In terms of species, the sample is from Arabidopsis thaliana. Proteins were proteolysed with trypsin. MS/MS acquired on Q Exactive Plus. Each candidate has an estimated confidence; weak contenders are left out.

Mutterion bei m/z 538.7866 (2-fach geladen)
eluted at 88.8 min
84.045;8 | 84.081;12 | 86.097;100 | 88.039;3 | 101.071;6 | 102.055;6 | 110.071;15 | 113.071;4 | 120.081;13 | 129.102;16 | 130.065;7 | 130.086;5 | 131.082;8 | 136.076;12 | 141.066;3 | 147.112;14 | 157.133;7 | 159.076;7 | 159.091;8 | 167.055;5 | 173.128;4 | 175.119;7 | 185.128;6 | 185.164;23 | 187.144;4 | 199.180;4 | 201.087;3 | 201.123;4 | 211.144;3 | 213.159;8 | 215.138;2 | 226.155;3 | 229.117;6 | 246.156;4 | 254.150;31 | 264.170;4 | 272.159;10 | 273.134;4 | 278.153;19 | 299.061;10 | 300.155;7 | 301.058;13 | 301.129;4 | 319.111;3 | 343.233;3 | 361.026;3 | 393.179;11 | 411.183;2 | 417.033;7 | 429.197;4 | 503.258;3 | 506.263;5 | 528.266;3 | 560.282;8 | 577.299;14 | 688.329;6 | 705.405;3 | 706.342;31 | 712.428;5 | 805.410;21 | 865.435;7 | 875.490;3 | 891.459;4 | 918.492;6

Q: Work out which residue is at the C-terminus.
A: Lysine, i.e. K.

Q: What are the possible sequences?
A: GTLVEAIDMK
Probability: 0.99
Could also be: none

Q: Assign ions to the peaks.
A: 147.11 = y1, 278.15 = y2, 393.18 = y3, 506.26 = y4, 577.30 = y5, 706.34 = y6, 805.41 = y7, 918.49 = y8, 159.08 = b2, 272.16 = b3, 129.10 = y1-H2O, 130.09 = y1-NH3, 688.33 = y6-H2O, 141.07 = b2-H2O, 254.15 = b3-H2O, 131.08 = a2, 157.13 = internal-AI-CO, 185.13 = internal-AI, 185.16 = internal-LV-CO, 187.14 = internal-TL-CO, 201.09 = internal-EA, 201.12 = internal-VE-CO, 213.16 = internal-LV, 215.14 = internal-TL, 229.12 = internal-VE, 300.16 = internal-VEA, 429.20 = internal-EAID, 84.05 = Imm-E-H2O, 84.08 = Imm-K-NH3, 86.10 = Imm-L/I, 88.04 = Imm-D, 102.06 = Imm-E